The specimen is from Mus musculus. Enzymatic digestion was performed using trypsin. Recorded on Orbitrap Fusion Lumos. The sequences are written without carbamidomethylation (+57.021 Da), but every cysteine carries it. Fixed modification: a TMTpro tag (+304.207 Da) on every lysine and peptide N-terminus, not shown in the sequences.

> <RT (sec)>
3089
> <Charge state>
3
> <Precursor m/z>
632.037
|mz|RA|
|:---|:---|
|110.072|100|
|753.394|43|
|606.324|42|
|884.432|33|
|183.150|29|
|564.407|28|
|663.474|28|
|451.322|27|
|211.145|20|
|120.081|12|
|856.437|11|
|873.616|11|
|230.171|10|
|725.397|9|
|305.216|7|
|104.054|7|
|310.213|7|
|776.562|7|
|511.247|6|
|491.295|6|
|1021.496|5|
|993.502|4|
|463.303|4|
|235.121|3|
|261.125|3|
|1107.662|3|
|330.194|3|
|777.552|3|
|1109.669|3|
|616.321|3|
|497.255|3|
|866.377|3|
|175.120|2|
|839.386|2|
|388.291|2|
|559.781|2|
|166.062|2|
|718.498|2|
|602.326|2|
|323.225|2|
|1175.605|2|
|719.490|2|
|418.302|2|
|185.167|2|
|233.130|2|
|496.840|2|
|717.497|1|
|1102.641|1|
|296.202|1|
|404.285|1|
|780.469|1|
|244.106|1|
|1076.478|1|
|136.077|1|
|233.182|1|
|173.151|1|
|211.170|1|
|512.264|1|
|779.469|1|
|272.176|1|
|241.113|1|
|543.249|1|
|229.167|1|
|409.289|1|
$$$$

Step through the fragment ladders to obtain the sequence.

Precursor m/z = 632.037, charge = 3+, neutral mass = 1893.089 Da.

y series from the C-terminal end, starting value H2O + H+ (19.018):
y1 451.322: +432.304 = K(+304.21)
y2 564.407: +113.085 = L/I
y3 663.474: +99.067 = V
y4 776.562: +113.088 = L/I
y5 873.616: +97.054 = P
Remainder from the last y ion to MH+: 1020.48 = a stretch of undetermined residues

b ladder, read from the N-terminal end, beginning with a proton (1.007):
b1 491.295: +490.288 = W with the terminal +304.21
b2 606.324: +115.029 = D
b3 753.394: +147.070 = F
b4 884.432: +131.038 = M
b5 1021.496: +137.064 = H

The matching sequence is WDFMHPIVLK, which has a calculated mass of 1893.083 Da. The mass differences alone cannot distinguish L from I.

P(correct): 99%
Peak assignments: 104.054 (Imm-M); 110.072 (Imm-H); 120.081 (Imm-F); 183.150 (int PI-CO); 211.145 (int PI); 235.121 (int HP); 305.216 (intact tag); 310.213 (int PIV); 451.322 (y1); 463.303 (a1); 491.295 (b1); 511.247 (b5 2+); 559.781 (b6 2+); 564.407 (y2); 606.324 (b2); 616.321 (b7 2+); 663.474 (y3); 725.397 (a3); 753.394 (b3); 776.562 (y4); 856.437 (a4); 873.616 (y5); 884.432 (b4); 993.502 (a5); 1021.496 (b5)